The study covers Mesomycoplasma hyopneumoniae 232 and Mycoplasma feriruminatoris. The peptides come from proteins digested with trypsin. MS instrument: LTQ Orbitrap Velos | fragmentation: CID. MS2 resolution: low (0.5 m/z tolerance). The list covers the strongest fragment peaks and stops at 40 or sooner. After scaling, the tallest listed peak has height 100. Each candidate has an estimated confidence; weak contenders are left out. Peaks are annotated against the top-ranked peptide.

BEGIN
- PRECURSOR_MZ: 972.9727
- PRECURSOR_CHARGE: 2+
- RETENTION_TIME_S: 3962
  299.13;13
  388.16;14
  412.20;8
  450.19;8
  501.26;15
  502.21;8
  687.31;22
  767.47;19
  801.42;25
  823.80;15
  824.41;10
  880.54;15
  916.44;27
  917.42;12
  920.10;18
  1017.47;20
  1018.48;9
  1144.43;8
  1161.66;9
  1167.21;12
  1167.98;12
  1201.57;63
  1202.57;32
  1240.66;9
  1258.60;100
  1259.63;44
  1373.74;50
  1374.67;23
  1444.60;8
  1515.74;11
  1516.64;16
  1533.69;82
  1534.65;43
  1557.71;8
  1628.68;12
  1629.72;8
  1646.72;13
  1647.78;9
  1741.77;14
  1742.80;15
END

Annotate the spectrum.
y4 (388.16); y5 +L (501.26); y8 +NGE (801.42); y9 +D (916.44); y10 +T (1017.47); y12 +PS (1201.57); y13 +G (1258.60); y14 +D (1373.74); y15 +C(cam) (1533.69); y15 2+ (767.47); y16 +I (1646.72); y16 2+ (823.80); y17 2+ +L (880.54); b3 +GQL (299.13); b4 +I (412.20); b11 (1144.43); b14 +NGE (1444.60); b15 +L (1557.71); b16 +A (1628.68); b17 +L (1741.77); y15-NH3 (1516.64); b8-NH3 (824.41); b6 or y7 (687.31); y9 M+1 (917.42); y10 M+1 (1018.48); y12 M+1 (1202.57); y13 M+1 (1259.63); y14 M+1 (1374.67); y15 M+1 (1534.65); y16 M+1 (1647.78)

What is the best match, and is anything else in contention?
GQLIC(cam)DGPSTDNGELALGK, probability 99%

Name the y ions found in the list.
y4, y5, y8, y9, y10, y12, y13, y14, y15, y16 and y17.

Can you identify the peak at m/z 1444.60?
m/z 1444.60 is identified as b14, representing the first 14 residues (GQLICDGPSTDNGE), charge 1+.